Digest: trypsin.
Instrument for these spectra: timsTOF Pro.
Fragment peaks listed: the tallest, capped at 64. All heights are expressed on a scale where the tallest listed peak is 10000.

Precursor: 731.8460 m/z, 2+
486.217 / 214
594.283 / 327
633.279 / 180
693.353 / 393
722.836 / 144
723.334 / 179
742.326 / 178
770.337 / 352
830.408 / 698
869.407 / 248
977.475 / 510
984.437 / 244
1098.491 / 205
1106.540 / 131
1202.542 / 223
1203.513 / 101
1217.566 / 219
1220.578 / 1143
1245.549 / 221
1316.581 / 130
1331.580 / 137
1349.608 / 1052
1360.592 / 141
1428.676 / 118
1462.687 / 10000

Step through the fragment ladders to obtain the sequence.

Precursor: m/z 731.8460; charge: 2+; neutral mass: 1461.677 Da.

The y series goes from the C-terminus, and its starting value is water plus a proton (19.018):
y? 594.283: +575.265 = an open gap
y? 693.353: +99.070 = V
y? 830.408: +137.055 = H
y? 977.475: +147.067 = F
y? 1220.578: +243.103 = a gap that may be D + K, or D + Q, or E + N, or G + W (this step gives no order)
y? 1349.608: +129.030 = E
End of the y ladder to MH+: 113.08 = L/I

b ions in order from the N-terminus, measured from a proton (1.007):
b? 486.217: +485.210 = an open gap
b? 633.279: +147.062 = F
b? 770.337: +137.058 = H
b? 869.407: +99.070 = V
b? 984.437: +115.030 = D
b? 1098.491: +114.054 = N
b? 1245.549: +147.058 = F
b? 1316.581: +71.032 = A
Remainder from the last b ion to MH+ minus water: 128.09 = K

The steps fix LE<243.103>FHVDNFAK, where a mass stands for residues that they leave open. L = Leu or Ile.

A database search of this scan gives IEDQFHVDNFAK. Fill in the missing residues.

- DQ: calculated 243.086, observed 243.103
Calculated mass 1461.689 Da; observed 1461.677 Da.

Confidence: 99%
Peak identities: 486.217 [b(4)+], 594.283 [y(5)+], 633.279 [b(5)+], 693.353 [y(6)+], 722.836 [precursor-H2O++], 723.334 [precursor-NH3++], 770.337 [b(6)+], 830.408 [y(7)+], 869.407 [b(7)+], 977.475 [y(8)+], 984.437 [b(8)+], 1098.491 [b(9)+], 1202.542 [y(10)-H2O+], 1220.578 [y(10)+], 1245.549 [b(10)+], 1316.581 [b(11)+], 1331.580 [y(11)-H2O+], 1349.608 [y(11)+], 1462.687 [precursor+]